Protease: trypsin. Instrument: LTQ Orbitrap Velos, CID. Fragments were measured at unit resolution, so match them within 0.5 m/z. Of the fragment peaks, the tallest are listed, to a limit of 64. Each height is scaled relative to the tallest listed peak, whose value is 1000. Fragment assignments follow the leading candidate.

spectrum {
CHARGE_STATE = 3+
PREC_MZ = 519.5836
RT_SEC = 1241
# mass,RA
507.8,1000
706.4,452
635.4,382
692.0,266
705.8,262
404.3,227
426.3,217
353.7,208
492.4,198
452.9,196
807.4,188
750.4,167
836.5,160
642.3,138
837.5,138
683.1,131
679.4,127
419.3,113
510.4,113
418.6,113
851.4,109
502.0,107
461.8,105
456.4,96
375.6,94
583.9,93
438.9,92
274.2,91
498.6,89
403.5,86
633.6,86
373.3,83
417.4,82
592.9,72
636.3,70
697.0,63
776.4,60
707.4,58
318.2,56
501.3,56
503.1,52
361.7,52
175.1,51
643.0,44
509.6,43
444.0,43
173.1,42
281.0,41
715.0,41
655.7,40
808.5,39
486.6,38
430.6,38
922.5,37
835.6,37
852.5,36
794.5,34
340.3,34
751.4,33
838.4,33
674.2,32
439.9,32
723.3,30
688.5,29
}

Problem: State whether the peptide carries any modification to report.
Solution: Yes, it has oxidation on M11.

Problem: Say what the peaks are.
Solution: 175.1 y1+ | 274.2 y2+ | 318.2 y5++ | 340.3 b6++ | 353.7 y6++ | 373.3 y3+ | 375.6 b7++ | 404.3 y7++ | 417.4 b8-H2O++ | 426.3 b8++ | 452.9 b9-H2O++ | 461.8 b9++ | 510.4 b10-H2O++ | 583.9 b11-H2O++ | 592.9 b11++ | 633.6 b12-H2O++ | 635.4 y5+ | 636.3 y5+ isotope | 642.3 b12++ | 679.4 b6+ | 683.1 b13-H2O++ | 692.0 b13++ | 706.4 y6+ | 707.4 y6+ isotope | 715.0 y13++ | 750.4 b7+ | 751.4 b7+ isotope | 807.4 y7+ | 808.5 y7+ isotope | 851.4 b8+ | 852.5 b8+ isotope | 922.5 b9+

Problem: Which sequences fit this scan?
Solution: {"KTGYNDATADM[Oxidation]VVR": 0.99}

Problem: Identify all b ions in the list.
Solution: b6, b7, b8, b9, b11, b12 and b13.

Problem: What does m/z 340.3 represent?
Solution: At m/z 340.3 the ion is b6++, which denotes the first 6 residues (KTGYND), charge 2+.

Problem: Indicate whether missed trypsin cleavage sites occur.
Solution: The enzyme failed to cut after K1, giving a count of 1.